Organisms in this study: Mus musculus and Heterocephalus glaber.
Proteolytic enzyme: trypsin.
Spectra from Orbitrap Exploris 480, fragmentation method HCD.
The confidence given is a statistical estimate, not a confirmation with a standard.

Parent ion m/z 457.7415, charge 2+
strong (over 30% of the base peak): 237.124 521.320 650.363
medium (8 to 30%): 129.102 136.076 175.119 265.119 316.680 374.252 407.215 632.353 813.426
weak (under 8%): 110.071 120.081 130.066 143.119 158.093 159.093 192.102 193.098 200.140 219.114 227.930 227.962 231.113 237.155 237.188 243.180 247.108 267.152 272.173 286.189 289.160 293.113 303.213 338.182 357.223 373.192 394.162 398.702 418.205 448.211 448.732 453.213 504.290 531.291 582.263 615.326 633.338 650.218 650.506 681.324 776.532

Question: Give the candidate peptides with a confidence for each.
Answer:
1. TYEFAKR	99%

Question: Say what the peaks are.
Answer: {"immonium F": 120.081, "immonium Y": 136.076, "y1-NH3": 158.093, "y1": 175.119, "int AK": 200.140, "int FA": 219.114, "a2": 237.124, "b2-H2O": 247.108, "b2": 265.119, "y2-NH3": 286.189, "int YE": 293.113, "y2": 303.213, "y5-H2O++": 316.680, "y3-NH3": 357.223, "y3": 374.252, "b3": 394.162, "y6-NH3++": 398.702, "y6++": 407.215, "parent-H2O++": 448.732, "y4-NH3": 504.290, "y4": 521.320, "y5-H2O": 632.353, "y5-NH3": 633.338, "y5": 650.363, "y6": 813.426}

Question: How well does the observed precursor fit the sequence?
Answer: Calculation gives m/z 457.7402, hence an error of +2.9 ppm.

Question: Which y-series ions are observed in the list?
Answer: y1, y2, y3, y4, y5 and y6.

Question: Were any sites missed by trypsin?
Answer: n = 1; after K6.